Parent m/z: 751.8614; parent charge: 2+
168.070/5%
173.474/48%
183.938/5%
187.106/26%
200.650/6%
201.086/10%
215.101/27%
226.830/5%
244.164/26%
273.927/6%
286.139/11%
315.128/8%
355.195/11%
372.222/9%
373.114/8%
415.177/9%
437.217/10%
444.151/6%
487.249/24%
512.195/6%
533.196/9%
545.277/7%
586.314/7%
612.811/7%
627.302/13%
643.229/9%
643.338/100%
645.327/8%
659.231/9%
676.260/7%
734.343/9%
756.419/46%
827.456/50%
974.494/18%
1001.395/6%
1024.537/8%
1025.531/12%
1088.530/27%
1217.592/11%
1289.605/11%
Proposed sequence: DVAENM(ox)ALGVDQPK - 99%
Elemental formula: C62H103N17O24S | Calculated mass: 1501.7083 Da | Share of listed intensity explained: 70% | Protein match: Pre-mRNA-processing protein 45 (prp45, B6K4X3) | Position in protein: 422-435 | Observed mass: 1501.708 Da
Marked peaks: a2 at 187.106, int(AE) at 201.086, b2 at 215.101, y2 at 244.164, b3 at 286.139, int(AEN) at 315.128, y3-NH3 at 355.195, y3 at 372.222, b4 at 415.177, y4 at 487.249, b5-NH3 at 512.195, y5 at 586.314, y6 at 643.338, b6-NH3 at 659.231, b6 at 676.260, y7 at 756.419, y8 at 827.456, y9 at 974.494, y10-CH4SO at 1024.537, y10 at 1088.530, y11 at 1217.592

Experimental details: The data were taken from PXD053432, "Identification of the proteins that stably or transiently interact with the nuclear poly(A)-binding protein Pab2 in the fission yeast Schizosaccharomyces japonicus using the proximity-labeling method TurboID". organism=Schizosaccharomyces japonicus. Recorded for this sample: material: vegetative cells; genotype: Pab2-TurboID fusion; treatment: bait: Pab2-TurboID proximity labeling; extract: streptavidin enrichment of biotinylated proteins. For digestion, trypsin was used. Instrument used: Orbitrap Fusion. Fragmentation used: HCD.